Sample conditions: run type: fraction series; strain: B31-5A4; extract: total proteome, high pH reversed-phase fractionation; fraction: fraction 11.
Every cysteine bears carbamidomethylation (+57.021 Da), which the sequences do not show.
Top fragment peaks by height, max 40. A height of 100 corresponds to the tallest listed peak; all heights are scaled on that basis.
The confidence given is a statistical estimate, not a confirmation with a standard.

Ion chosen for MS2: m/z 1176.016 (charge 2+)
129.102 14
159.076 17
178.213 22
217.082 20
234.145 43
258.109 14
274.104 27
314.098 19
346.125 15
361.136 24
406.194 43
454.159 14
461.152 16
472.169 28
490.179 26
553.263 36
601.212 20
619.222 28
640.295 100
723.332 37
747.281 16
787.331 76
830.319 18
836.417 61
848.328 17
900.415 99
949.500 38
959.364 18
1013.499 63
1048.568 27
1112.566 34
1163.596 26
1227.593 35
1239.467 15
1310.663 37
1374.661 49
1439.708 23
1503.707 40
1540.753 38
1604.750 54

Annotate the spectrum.
234.145 y2
406.194 y4
553.263 y5
640.295 y6
787.331 y7
900.415 y8
1013.499 y9
1112.566 y10
1227.593 y11
1374.661 y12
1503.707 y13
1604.750 y14
159.076 b2
274.104 b3
361.136 b4
490.179 b5
619.222 b6
747.281 b7
848.328 b8
1239.467 b11
129.102 y1-H2O
723.332 y7-CH4SO
836.417 y8-CH4SO
949.500 y9-CH4SO
1048.568 y10-CH4SO
1163.596 y11-CH4SO
1310.663 y12-CH4SO
1439.708 y13-CH4SO
1540.753 y14-CH4SO
472.169 b5-H2O
601.212 b6-H2O
830.319 b8-H2O
959.364 b9-H2O
217.082 internal SE
258.109 internal EQ
346.125 internal SEE
461.152 internal DSEE

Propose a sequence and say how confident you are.
#1 SADSEEQTEFDVILM(+15.99)SFGDSK [almost certain, 99%]

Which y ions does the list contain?
y2, y4, y5, y6, y7, y8, y9, y10, y11, y12, y13 and y14.

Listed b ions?
b2, b3, b4, b5, b6, b7, b8 and b11.